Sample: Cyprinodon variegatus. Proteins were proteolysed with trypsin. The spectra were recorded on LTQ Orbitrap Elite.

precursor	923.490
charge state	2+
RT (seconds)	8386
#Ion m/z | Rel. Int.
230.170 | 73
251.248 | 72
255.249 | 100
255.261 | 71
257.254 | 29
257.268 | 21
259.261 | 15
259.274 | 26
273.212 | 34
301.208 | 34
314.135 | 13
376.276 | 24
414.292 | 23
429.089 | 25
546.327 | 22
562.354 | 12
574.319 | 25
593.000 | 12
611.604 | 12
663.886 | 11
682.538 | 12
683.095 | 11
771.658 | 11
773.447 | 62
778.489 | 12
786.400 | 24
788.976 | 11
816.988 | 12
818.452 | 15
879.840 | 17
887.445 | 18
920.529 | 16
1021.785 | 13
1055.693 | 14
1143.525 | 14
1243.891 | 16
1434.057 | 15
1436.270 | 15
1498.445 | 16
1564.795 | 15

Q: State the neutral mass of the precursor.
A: Evaluating 2 × (m/z − 1.00728) gives 1844.965 Da.

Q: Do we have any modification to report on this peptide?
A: Yes. On the peptide: a TMT 6/10/11-plex tag on the N-terminus, carbamidomethylation on C3 and a TMT 6/10/11-plex tag on K11.

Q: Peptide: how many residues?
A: Residue count: 11.

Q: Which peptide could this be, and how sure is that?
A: [TMT6plex]-ALC[Carbamidomethyl]PDTWPNWK[TMT6plex]
Conf.: confident, 99%

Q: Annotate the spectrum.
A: 376.276: y_1; 562.354: y_2; 773.447: y_4; 301.208: b_1; 414.292: b_2; 574.319: b_3; 786.400: b_5; 887.445: b_6; 273.212: a_1; 546.327: a_3; 314.135: int. PDT; 230.170: intact tag

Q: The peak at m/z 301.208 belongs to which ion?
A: m/z 301.208: b_1, the first residue (A), charge 1+.

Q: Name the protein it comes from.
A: Unconventional myosin-Ih-like (A0A3Q2GQN8), residues 667 to 677.

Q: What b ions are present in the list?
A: b1, b2, b3, b5 and b6.